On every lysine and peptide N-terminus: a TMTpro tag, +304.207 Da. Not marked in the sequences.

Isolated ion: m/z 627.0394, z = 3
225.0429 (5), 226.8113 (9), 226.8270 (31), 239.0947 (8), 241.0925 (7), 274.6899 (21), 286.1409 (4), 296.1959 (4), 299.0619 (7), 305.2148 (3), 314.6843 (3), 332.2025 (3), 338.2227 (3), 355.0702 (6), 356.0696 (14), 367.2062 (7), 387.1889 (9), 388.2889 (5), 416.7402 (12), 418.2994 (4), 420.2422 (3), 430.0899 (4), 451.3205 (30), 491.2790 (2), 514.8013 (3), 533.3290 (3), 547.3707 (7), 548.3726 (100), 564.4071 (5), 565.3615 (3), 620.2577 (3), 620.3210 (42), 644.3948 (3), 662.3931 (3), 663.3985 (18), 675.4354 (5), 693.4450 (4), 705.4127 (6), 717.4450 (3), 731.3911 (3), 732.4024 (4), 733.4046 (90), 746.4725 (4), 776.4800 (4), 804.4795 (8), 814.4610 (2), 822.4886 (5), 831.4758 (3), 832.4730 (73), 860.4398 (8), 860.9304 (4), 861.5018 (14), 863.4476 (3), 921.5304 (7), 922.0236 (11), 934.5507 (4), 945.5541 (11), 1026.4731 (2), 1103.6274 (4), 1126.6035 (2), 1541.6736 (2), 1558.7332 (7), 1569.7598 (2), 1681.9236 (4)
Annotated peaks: 274.6899 y2 2+, 286.1409 int. GID, 305.2148 intact tag, 332.2025 y3 2+, 387.1889 int. TGID, 451.3205 y1, 491.2790 b2, 548.3726 y2, 620.3210 b3, 663.3985 y3, 705.4127 a4, 733.4046 b4, 776.4800 y4, 804.4795 a5, 814.4610 b5-H2O, 832.4730 b5, 934.5507 y6, 945.5541 b6, 1103.6274 b8
Call: GEELVITGIDPK (high, 99%)
PTMs: only the fixed ones; Chemical formula: C72[13C]14H145N15[15N]4O26; Mass error: +0.2 ppm; Intensity explained: 63%; Taxon: Bdellovibrio bacteriovorus; Precursor neutral mass: 1878.096 Da
Further peaks fit a co-eluting peptide: VSLAADPVEEIK/3 at m/z 627.04, with 564.4071 y2, 675.4354 b4, 693.4450 y3, 746.4725 b5, 822.4886 y4, 861.5018 b6

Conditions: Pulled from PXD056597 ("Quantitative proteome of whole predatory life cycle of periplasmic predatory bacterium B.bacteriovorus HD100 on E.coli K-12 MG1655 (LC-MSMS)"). Species of origin: Bdellovibrio bacteriovorus HD100. Sample conditions: strain: HD100 and K-12 MG1655; material: cell pellet; genotype: wild type; medium: Ca/HEPES buffer. The peptides come from proteins digested with trypsin. Acquisition was done on Orbitrap Fusion Lumos.